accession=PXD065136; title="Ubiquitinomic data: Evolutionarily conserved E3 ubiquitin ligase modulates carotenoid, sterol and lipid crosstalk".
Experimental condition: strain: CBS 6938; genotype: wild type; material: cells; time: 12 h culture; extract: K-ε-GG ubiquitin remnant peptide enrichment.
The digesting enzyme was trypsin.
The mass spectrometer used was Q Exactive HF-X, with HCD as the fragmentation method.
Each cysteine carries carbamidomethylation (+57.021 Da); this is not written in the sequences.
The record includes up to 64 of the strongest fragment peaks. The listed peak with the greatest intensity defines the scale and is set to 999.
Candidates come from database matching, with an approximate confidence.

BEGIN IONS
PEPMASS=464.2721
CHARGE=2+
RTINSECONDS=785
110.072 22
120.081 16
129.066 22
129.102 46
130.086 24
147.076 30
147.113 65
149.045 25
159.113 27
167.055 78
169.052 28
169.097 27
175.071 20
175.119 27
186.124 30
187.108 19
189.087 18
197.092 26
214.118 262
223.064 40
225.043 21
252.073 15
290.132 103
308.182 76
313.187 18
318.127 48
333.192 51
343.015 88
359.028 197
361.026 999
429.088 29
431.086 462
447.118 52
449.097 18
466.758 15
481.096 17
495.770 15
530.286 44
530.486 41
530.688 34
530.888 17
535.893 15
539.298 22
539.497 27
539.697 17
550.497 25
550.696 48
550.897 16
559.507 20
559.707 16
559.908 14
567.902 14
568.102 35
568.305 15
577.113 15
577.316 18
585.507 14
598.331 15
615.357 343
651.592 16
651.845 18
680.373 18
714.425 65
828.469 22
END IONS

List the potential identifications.
VNVPK[GG]TR (95%)

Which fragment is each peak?
615.357 (y_4) | 214.118 (b_2) | 308.182 (y_4++) | 714.425 (y_5) | 186.124 (a_2) | 175.119 (y_1) | 197.092 (b_2-NH3) | 828.469 (y_6) | 313.187 (b_3) | 598.331 (y_4-NH3)

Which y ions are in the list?
y1, y4, y5 and y6.

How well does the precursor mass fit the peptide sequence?
Calculated m/z: 464.2722; error: -0.1 ppm.